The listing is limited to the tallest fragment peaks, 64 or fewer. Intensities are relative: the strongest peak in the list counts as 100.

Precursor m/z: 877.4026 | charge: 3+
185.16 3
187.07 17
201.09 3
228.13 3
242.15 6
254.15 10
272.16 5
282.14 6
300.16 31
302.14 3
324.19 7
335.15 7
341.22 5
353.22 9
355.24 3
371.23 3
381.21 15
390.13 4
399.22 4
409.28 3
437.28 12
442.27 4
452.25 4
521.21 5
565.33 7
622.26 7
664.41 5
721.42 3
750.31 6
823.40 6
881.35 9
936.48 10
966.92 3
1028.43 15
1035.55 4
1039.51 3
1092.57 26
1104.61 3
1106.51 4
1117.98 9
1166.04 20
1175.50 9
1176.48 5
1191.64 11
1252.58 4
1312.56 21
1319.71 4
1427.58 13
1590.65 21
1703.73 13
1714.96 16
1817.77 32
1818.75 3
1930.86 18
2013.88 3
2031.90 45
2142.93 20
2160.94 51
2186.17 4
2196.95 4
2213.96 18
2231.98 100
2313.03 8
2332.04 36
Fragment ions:
187.07 → b2
201.09 → int(AE)
228.13 → int(IN)
272.16 → a3
282.14 → b3-H2O
300.16 → b3
302.14 → int(AET)
335.15 → y2
341.22 → int(INL)
371.23 → a4
381.21 → b4-H2O
399.22 → b4
442.27 → int(TINL)
452.25 → b5-H2O
521.21 → y4
622.26 → y5
750.31 → y6
881.35 → y7
1028.43 → y8
1166.04 → y19(2+)
1175.50 → y9
1312.56 → y10
1427.58 → y11
1590.65 → y12
1703.73 → y13
1817.77 → y14
1930.86 → y15
2013.88 → y16-H2O
2031.90 → y16
2142.93 → y17-H2O
2160.94 → y17
2213.96 → y18-H2O
2231.98 → y18
2313.03 → y19-H2O
Proposed sequence: EGIVAETINLYDHFFMQTGEC[Carbamidomethyl]R - confident
Modifications: carbamidomethylation on C21; Theoretical neutral mass: 2629.1941 Da; Precursor error: -3.1 ppm; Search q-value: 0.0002; Measured neutral mass: 2629.186 Da; Order not fixed by the main ion series: E1-G2, G19-E20, C21-R22

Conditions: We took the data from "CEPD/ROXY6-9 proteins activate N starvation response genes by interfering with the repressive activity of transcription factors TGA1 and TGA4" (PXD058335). The sample under study is from Arabidopsis thaliana. Sample details: strain: Col-0; material: root; treatment: biotin 150 µM, 1 h; extract: streptavidin pull-down of biotinylated proteins. Digestion was done with trypsin. Acquisition was done on Q Exactive HF. Note that fragments of known charge are reported as if singly charged.